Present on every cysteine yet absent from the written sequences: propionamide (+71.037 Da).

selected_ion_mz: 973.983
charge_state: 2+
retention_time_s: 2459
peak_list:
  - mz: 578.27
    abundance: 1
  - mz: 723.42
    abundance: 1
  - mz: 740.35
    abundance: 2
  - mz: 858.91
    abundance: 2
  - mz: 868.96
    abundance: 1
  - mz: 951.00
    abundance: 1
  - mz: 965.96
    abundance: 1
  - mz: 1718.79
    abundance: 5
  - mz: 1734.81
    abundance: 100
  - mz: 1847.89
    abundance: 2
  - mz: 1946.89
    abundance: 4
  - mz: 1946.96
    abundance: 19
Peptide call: VLPPNTTQEQVYNACAK
Reliability: 0.90
Monoisotopic mass: 1945.9568 Da | Species: Homo sapiens | Measured neutral mass: 1945.951 Da | Order not shown by the fragments: P3-T7, Q8-V11, Y12-K17
Explained peaks: {"1734.81": "y15", "1946.96": "prec", "858.91": "y15-H2O^2", "1847.89": "y16", "740.35": "y6", "723.42": "b7"}

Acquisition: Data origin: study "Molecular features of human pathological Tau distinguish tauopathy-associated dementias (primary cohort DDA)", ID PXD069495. The sample comes from Homo sapiens. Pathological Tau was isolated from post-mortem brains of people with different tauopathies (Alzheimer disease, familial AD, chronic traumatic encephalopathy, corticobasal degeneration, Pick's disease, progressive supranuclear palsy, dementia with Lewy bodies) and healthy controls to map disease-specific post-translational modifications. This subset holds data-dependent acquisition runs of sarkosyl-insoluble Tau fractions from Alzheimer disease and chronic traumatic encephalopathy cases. Conditions of this sample: material: cerebral cortex; clinical group: chronic traumatic encephalopathy; extract: sarkosyl-insoluble fraction. Proteins were digested with trypsin. The instrument in this experiment was timsTOF Pro.